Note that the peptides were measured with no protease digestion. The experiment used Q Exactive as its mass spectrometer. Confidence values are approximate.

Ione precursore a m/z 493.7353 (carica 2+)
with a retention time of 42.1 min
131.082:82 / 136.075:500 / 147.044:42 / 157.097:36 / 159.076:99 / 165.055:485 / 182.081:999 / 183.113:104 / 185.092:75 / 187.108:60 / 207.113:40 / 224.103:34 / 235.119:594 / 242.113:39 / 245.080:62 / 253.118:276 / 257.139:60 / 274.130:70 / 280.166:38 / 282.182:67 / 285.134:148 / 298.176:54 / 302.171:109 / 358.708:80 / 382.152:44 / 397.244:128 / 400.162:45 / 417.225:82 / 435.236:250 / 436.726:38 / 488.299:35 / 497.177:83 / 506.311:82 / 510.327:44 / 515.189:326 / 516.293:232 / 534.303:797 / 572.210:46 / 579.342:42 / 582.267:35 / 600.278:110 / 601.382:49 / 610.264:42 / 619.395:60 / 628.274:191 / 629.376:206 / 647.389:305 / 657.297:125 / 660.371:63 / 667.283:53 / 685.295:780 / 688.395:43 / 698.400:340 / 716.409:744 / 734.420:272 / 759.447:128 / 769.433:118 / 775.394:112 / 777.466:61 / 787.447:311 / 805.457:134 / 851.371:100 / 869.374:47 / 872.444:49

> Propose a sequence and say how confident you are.
HFDDIGPSV
Estimated probability: 0.99

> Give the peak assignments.
ion	m/z
b6	685.295
b4	515.189
b5	628.274
b2	285.134
a6	657.297
a5	600.278
y3	302.171
b8-H2O	851.371
b4-H2O	497.177
a2	257.139
y2-H2O	187.108
b6-H2O	667.283
b8	869.374
b3	400.162
b3-H2O	382.152
b5-H2O	610.264
Probably co-isolated: HPTVVISAY (2+), giving y1 182.081, b2 235.119, y2 253.118, b4 435.236, b5 534.303, b6 647.389, b7 734.420, b8 805.457